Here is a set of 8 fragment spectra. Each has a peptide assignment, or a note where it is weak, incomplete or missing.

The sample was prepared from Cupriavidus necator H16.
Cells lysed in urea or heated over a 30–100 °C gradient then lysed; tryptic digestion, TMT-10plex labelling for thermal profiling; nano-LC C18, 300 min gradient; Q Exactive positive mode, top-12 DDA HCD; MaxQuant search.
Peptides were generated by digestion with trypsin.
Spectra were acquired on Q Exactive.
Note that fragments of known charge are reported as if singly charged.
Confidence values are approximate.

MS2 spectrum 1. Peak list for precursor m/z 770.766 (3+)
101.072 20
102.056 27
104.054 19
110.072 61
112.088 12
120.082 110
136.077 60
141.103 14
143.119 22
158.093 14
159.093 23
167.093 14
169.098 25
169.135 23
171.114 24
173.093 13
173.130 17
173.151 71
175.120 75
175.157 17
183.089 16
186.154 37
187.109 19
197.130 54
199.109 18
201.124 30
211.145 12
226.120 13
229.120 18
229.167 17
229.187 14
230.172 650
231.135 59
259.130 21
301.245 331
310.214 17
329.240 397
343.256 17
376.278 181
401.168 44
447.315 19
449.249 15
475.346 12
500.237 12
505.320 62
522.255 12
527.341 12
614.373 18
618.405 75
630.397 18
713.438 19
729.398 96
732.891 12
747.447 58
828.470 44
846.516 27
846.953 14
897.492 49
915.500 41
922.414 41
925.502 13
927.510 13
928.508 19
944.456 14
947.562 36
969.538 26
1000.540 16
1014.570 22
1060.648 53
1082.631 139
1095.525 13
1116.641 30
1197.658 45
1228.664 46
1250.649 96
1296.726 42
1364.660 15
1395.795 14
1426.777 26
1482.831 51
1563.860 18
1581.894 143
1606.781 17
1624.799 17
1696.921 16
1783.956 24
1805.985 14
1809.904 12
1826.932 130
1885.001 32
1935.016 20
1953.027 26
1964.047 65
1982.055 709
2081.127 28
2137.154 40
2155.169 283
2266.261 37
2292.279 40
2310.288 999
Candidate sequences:
* (+229.16)-VPTSDVSVVDLTVELEK(+229.16) + a sodium ion in place of a proton (+21.982 Da) (site open) (90%)
Observed mass: 2309.276 Da
Assigned peaks:
y_1 376.278
y_2 505.320
y_3 618.405
y_4 747.447
y_5 846.516
y_6 947.562
y_7 1060.648
y_8 1197.658
y_9 1296.726
y_10 1395.795
y_11 1482.831
y_12 1581.894
y_13 1696.921
y_14 1783.956
y_15 1885.001
y_16 1982.055
b_1 329.240
b_3 527.341
b_4 614.373
b_5 729.398
b_6 828.470
b_7 915.500
b_8 1014.570
b_10 1250.649
b_13 1563.860
b_15 1805.985
b_16 1935.016
y_16-H2O 1964.047
b_7-H2O 897.492
a_1 301.245
precursor 2310.288
internal-VS-H2O 169.098
internal-PT-CO 171.114
internal-TV-CO 173.130
internal-VS 187.109
internal-PT 199.109
internal-TV 201.124
internal-VE 229.120
internal-PTSD 401.168
internal-PTSDV 500.237
Imm-E 102.056
cleaved tag 230.172

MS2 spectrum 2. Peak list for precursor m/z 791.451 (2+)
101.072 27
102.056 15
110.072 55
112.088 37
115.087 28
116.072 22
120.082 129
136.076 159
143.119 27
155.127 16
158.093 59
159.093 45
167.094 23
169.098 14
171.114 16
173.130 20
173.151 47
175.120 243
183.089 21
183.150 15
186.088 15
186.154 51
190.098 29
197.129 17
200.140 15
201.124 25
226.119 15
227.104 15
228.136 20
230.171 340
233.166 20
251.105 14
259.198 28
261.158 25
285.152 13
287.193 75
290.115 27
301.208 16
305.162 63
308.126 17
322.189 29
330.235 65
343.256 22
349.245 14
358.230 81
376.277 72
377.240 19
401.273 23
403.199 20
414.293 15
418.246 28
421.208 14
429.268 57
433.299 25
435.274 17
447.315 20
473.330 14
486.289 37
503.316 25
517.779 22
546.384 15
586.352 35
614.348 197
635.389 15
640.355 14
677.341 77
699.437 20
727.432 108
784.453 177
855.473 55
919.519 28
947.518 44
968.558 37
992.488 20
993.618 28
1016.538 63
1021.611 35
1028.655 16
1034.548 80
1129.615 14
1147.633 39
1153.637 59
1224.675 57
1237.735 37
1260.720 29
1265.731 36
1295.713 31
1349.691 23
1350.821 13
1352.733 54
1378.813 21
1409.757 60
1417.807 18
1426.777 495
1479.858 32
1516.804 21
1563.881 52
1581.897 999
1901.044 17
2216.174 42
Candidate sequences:
* (+229.16)-GAAGQIGYSLLFR (99%)
Monoisotopic mass: 1580.8878 Da | Share of listed intensity explained: 64% | Backbone bonds with an ion: 12 of 12 | Observed mass: 1580.887 Da | Residues the ladder does not order: none
Assigned peaks:
y_1 175.120
y_2 322.189
y_3 435.274
y_5 635.389
y_7 855.473
y_8 968.558
y_10 1153.637
y_11 1224.675
y_12 1295.713
b_1 287.193
b_2 358.230
b_3 429.268
b_4 486.289
b_5 614.348
b_6 727.432
b_7 784.453
b_8 947.518
b_9 1034.548
b_10 1147.633
b_11 1260.720
y_1-NH3 158.093
y_2-NH3 305.162
y_3-NH3 418.246
b_9-H2O 1016.538
b_10-H2O 1129.615
a_1 259.198
a_2 330.235
a_3 401.273
a_5 586.352
a_6 699.437
a_8 919.519
precursor 1581.897
internal-GYS-H2O 290.115
internal-GYS 308.126
internal-IGYS 421.208
Imm-Q 101.072
Imm-R-NH3 112.088
Imm-F 120.082
Imm-Y 136.076
cleaved tag 230.171

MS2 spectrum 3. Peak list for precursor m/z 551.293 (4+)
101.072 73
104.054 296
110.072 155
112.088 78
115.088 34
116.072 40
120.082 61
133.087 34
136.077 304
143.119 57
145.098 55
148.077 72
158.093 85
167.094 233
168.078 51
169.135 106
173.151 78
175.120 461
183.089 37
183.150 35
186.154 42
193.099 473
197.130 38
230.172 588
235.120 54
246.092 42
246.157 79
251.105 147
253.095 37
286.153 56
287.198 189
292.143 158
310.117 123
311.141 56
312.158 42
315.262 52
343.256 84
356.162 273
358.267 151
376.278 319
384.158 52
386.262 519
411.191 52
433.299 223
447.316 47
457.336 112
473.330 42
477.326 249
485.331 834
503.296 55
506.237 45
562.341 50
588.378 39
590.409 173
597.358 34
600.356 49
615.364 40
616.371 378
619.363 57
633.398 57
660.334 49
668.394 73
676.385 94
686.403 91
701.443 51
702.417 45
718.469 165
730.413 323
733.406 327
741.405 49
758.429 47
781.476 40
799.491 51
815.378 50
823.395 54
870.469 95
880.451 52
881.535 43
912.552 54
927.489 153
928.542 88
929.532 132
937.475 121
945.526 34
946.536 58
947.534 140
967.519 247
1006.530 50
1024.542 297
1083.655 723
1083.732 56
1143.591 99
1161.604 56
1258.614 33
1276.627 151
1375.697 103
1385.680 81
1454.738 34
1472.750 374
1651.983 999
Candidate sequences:
* (+229.16)-GVVMNPVDHPH(+57.02)GGGEGK(+229.16) (60%)
* (+229.16)-GVVMNPVDH(+57.02)PHGGGEGK(+229.16) (15%)
The site of the modification is ambiguous.
Observed mass: 2201.143 Da
Assigned peaks for the first candidate:
y_1 376.278
y_2 433.299
y_3 562.341
y_4 619.363
y_5 676.385
y_6 733.406
y_7 927.489
y_8 1024.542
y_9 1161.604
y_10 1276.627
y_11 1375.697
y_12 1472.750
b_2 386.262
b_3 485.331
b_4 616.371
b_5 730.413
y_8-H2O 1006.530
y_9-H2O 1143.591
y_10-H2O 1258.614
y_12-H2O 1454.738
a_2 358.267
a_3 457.336
a_4 588.378
a_5 702.417
internal-PVD 312.158
Imm-M 104.054
Imm-H 110.072
cleaved tag 230.172

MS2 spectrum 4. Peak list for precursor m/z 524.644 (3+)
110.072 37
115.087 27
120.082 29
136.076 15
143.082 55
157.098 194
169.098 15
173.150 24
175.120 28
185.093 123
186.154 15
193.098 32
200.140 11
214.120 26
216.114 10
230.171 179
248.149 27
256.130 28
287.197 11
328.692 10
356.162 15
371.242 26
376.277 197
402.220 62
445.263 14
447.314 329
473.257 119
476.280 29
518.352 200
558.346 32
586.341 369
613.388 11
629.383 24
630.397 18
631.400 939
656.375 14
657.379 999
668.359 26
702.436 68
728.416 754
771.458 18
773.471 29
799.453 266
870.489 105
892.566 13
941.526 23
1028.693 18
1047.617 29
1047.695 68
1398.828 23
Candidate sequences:
* (+229.16)-GDALAAAAAP(+15.99)AAK(+229.16) (90%)
Monoisotopic mass: 1570.9085 Da | Share of listed intensity explained: 91% | Backbone bonds with an ion: 11 of 12 | Observed mass: 1570.910 Da | Residues the ladder does not order: G1-D2
Assigned peaks:
y_1 376.277
y_2 447.314
y_3 518.352
y_4 631.400
y_5 702.436
y_6 773.471
b_2 402.220
b_3 473.257
b_4 586.341
b_5 657.379
b_6 728.416
b_7 799.453
b_8 870.489
b_9 941.526
y_4-H2O 613.388
a_3 445.263
a_4 558.346
a_5 629.383
a_7 771.458
internal-AA-CO 115.087
internal-AA 143.082
internal-AP(+15.99)-CO 157.098
internal-AP(+15.99) 185.093
internal-AAA 214.120
internal-AAP(+15.99) 256.130
cleaved tag 230.171

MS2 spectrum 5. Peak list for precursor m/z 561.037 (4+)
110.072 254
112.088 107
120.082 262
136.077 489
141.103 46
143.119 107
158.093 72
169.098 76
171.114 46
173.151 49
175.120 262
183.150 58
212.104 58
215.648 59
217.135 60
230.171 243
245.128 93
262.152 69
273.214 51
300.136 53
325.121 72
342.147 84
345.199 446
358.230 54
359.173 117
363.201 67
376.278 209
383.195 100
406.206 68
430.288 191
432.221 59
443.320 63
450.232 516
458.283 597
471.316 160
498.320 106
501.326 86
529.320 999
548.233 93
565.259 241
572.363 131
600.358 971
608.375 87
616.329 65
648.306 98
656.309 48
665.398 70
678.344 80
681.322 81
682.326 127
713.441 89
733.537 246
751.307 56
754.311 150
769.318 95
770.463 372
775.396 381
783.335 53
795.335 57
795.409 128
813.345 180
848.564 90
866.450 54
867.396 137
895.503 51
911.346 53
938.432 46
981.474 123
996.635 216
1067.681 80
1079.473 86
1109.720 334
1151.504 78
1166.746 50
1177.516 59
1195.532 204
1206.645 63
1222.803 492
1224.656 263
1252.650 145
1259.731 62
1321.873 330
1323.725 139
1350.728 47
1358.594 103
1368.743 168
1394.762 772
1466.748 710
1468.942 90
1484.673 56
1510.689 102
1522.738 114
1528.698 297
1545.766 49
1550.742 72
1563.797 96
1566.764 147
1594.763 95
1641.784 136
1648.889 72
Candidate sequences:
* (+229.16)-DIAALGIYPAVDPLDSTSR and a calcium ion in place of two protons (+37.947 Da), position not fixed by the fragments (90%)
Observed mass: 2240.119 Da
Assigned peaks:
y_1 175.120
y_2 262.152
y_3 363.201
y_4 450.232
y_5 565.259
y_6 678.344
y_7 775.396
y_11 1195.532
y_12 1358.594
y_14 1528.698
y_15 1641.784
b_1 345.199
b_2 458.283
b_3 529.320
b_4 600.358
b_5 713.441
b_6 770.463
b_12 1466.748
b_13 1563.797
y_1-NH3 158.093
y_2-NH3 245.128
y_4-H2O 432.221
y_5-NH3 548.233
y_8-NH3 911.346
y_11-H2O 1177.516
y_14-H2O 1510.689
a_2 430.288
a_3 501.326
a_4 572.363
internal-PA-CO 141.103
internal-LG-CO 143.119
internal-PA 169.098
internal-LG 171.114
Imm-R-NH3 112.088
Imm-Y 136.077
cleaved tag 230.171

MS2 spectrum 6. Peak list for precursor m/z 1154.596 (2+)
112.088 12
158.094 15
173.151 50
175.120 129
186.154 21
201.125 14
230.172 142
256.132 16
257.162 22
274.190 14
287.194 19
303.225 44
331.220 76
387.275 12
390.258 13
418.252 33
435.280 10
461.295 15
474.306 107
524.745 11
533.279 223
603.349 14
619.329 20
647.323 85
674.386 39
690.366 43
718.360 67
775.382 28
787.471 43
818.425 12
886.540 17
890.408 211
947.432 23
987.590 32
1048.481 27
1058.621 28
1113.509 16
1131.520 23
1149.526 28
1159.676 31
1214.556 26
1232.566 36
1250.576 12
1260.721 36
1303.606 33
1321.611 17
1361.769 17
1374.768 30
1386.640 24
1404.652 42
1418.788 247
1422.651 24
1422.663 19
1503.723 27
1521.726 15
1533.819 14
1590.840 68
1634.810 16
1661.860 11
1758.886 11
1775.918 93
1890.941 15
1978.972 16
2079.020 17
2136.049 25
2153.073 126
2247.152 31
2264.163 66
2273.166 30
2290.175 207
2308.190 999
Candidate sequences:
* (+229.16)-TSDNAGDGTTTATVLAQ(+0.98)SIVR (99%)
Monoisotopic mass: 2307.1757 Da | Share of listed intensity explained: 81% | Backbone bonds with an ion: 20 of 20 | Observed mass: 2307.177 Da | Residues the ladder does not order: none
Assigned peaks:
y_1 175.120
y_2 274.190
y_3 387.275
y_4 474.306
y_5 603.349
y_6 674.386
y_7 787.471
y_8 886.540
y_9 987.590
y_10 1058.621
y_11 1159.676
y_12 1260.721
y_13 1361.769
y_14 1418.788
y_15 1533.819
y_16 1590.840
y_18 1775.918
y_19 1890.941
b_1 331.220
b_2 418.252
b_3 533.279
b_4 647.323
b_5 718.360
b_6 775.382
b_7 890.408
b_8 947.432
b_9 1048.481
b_10 1149.526
b_11 1250.576
b_12 1321.611
b_13 1422.651
b_14 1521.726
b_15 1634.810
y_1-NH3 158.094
y_2-NH3 257.162
y_18-NH3 1758.886
b_10-H2O 1131.520
b_11-H2O 1232.566
b_12-H2O 1303.606
b_13-H2O 1404.652
b_14-H2O 1503.723
a_1 303.225
a_2 390.258
a_4 619.329
a_5 690.366
precursor 2308.190
internal-TV 201.125
Imm-R-NH3 112.088
cleaved tag 230.172

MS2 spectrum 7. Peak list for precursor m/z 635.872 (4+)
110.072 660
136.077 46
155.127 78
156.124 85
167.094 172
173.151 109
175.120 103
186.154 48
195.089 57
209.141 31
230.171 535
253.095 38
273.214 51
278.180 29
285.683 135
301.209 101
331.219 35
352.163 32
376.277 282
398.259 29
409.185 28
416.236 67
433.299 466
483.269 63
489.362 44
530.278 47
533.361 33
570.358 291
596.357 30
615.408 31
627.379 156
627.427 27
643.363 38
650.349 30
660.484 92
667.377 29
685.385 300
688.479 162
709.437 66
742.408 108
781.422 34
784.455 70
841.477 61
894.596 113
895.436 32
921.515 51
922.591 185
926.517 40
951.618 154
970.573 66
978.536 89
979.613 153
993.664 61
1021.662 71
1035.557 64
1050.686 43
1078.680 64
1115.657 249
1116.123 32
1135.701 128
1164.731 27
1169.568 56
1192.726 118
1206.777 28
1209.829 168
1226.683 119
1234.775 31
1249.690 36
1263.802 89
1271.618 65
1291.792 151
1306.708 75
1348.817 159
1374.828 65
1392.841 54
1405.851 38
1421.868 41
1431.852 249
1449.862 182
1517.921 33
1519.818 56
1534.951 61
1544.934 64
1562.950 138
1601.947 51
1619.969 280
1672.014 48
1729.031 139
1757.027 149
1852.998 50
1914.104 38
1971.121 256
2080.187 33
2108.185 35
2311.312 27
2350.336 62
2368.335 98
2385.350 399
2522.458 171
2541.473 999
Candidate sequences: no confident match
Observed mass: 2539.459 Da

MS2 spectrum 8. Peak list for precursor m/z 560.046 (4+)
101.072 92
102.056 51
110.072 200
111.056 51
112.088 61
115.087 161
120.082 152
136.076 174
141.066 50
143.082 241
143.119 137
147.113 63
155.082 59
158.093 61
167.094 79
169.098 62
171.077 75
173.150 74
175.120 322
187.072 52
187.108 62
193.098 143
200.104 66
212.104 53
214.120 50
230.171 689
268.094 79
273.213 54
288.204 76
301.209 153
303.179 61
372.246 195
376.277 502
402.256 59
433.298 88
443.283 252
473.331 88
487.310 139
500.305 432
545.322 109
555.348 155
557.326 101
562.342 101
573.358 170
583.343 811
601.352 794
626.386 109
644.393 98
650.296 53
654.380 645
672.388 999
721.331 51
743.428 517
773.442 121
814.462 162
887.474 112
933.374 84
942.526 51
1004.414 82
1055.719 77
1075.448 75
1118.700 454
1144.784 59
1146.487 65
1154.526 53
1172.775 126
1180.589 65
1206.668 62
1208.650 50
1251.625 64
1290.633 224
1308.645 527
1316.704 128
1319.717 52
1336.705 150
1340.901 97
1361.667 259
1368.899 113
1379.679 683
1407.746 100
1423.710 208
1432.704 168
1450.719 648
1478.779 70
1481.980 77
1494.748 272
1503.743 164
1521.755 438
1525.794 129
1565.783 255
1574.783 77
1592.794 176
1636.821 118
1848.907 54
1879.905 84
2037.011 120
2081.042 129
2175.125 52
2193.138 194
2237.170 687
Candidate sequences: no reliable match
Observed mass: 2236.155 Da